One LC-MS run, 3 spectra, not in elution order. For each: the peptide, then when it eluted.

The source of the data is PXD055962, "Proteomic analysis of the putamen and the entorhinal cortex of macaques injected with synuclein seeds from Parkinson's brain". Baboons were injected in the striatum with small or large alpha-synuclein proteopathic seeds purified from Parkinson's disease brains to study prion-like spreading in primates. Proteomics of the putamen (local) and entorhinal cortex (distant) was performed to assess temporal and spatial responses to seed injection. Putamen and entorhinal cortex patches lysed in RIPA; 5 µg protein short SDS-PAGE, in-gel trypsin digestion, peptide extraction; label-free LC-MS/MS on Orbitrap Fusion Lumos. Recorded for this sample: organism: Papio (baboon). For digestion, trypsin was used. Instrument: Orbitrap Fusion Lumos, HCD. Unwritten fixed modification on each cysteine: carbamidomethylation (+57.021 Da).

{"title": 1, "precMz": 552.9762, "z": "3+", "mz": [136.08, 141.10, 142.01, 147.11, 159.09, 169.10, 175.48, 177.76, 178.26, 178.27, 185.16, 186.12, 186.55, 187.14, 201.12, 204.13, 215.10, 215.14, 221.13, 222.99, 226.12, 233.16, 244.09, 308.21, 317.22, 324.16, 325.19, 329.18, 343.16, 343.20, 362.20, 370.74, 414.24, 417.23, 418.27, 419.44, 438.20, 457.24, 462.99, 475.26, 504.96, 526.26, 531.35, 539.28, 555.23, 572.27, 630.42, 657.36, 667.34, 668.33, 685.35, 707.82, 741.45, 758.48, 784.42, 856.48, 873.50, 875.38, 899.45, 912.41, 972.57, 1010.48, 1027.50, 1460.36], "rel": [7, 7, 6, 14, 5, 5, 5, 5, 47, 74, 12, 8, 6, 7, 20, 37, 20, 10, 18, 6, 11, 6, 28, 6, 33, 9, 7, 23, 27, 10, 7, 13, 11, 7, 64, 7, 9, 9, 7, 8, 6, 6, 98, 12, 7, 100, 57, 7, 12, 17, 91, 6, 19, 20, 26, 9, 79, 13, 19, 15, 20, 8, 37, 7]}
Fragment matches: y1 +K = 147.11; y2 +G = 204.13; y3 +I = 317.22; y4 +T = 418.27; y5 +I = 531.35; y6 +V = 630.42; y7 +Q = 758.48; y8 +D = 873.50; y9 +V = 972.57; b3 +DKV = 343.20; b4 +N = 457.24; b5 +D = 572.27; b6 +I = 685.35; b7 +V = 784.42; b8 +D = 899.45; b9 +Q = 1027.50; y2-H2O = 186.12; y4-NH3++ = 201.12; y7-NH3 = 741.45; y7-H2O++ = 370.74; y8-NH3 = 856.48; b2-H2O = 226.12; b3-H2O = 325.19; b5-NH3 = 555.23; b6-H2O = 667.34; b6-NH3 = 668.33; b9-NH3 = 1010.48; a6 = 657.36; int(IT-CO) = 187.14; int(VD) = 215.10; int(IT) = 215.14; int(DQ) = 244.09; int(NDI) = 343.16
Ranked matches:
1) DKVNDIVDQVITIGK (prob. 99%)
Retention time: 67.5 min

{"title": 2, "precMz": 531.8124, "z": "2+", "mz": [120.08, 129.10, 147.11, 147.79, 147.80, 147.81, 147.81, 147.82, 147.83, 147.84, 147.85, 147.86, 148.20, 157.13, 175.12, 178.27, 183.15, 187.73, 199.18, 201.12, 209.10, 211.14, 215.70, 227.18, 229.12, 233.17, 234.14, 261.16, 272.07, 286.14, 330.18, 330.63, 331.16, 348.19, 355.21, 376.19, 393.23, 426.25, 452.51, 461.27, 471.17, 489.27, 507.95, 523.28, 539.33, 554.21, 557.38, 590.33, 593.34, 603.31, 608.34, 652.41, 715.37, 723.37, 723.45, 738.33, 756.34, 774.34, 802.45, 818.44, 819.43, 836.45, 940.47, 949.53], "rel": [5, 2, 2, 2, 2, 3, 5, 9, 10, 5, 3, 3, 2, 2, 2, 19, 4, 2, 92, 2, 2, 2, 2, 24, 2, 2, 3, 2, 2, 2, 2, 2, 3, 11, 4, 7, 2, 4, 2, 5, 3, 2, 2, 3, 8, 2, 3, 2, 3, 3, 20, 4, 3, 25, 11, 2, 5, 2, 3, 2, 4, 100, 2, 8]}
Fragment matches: y1 +K = 147.11; y2 +S = 234.14; y3 +N = 348.19; y4 +L = 461.27; y5 +F = 608.34; y6 +D = 723.37; y7 +L = 836.45; y8 +I = 949.53; b2 +LI = 227.18; y1-H2O = 129.10; y3-H2O = 330.18; y3-NH3 = 331.16; y5-H2O = 590.33; y7-H2O = 818.44; y7-NH3 = 819.43; a2 = 199.18; int(LD-CO) = 201.12; int(LD) = 229.12; int(FL-CO) = 233.17; int(FL) = 261.16; int(LDF) = 376.19; int(ILDF) = 489.27; immonium F = 120.08
Ranked matches:
1) LILDFLNSK (prob. 99%)
Retention time: 69.9 min

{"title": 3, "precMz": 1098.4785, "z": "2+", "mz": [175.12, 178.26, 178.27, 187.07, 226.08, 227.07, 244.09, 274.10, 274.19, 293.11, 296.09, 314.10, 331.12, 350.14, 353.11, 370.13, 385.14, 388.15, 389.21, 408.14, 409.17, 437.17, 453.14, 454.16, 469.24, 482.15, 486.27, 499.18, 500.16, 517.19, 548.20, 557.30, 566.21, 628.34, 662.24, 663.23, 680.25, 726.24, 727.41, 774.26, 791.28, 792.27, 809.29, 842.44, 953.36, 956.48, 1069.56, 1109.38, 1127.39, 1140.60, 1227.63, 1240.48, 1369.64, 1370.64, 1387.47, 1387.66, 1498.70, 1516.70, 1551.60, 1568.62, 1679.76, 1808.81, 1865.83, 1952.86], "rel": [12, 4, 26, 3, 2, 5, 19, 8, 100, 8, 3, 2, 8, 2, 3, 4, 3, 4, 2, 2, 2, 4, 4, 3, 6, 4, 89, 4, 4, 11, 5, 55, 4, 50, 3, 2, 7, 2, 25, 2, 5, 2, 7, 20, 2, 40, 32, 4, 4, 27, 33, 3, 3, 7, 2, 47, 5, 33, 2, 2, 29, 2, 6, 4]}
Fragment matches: y1 +R = 175.12; y2 +V = 274.19; y3 +D = 389.21; y4 +P = 486.27; y5 +A = 557.30; y6 +A = 628.34; y7 +V = 727.41; y8 +D = 842.44; y9 +N = 956.48; y10 +L = 1069.56; y11 +A = 1140.60; y12 +S = 1227.63; y13 +C = 1387.66; y14 +E = 1516.70; y15 +Y = 1679.76; y16 +E = 1808.81; y17 +G = 1865.83; y18 +S = 1952.86; b2 +DQ = 244.09; b3 +S = 331.12; b4 +G = 388.15; b5 +E = 517.19; b6 +Y = 680.25; b7 +E = 809.29; b10 +CSA = 1127.39; b11 +L = 1240.48; b14 +NDV = 1568.62; y4-NH3 = 469.24; y13-H2O = 1369.64; y13-NH3 = 1370.64; y14-H2O = 1498.70; b2-H2O = 226.08; b2-NH3 = 227.07; b3-NH3 = 314.10; b4-H2O = 370.13; b5-H2O = 499.18; b5-NH3 = 500.16; b6-H2O = 662.24; b6-NH3 = 663.23; b7-H2O = 791.28; b7-NH3 = 792.27; b10-H2O = 1109.38; int(GE) = 187.07; int(SGE) = 274.10; int(EY) = 293.11; int(GEY) = 350.14; int(SGEY) = 437.17; int(YEC) = 453.14
Ranked matches:
1) DQSGEYECSALNDVAAPDVR (prob. 99%)
Retention time: 57.0 min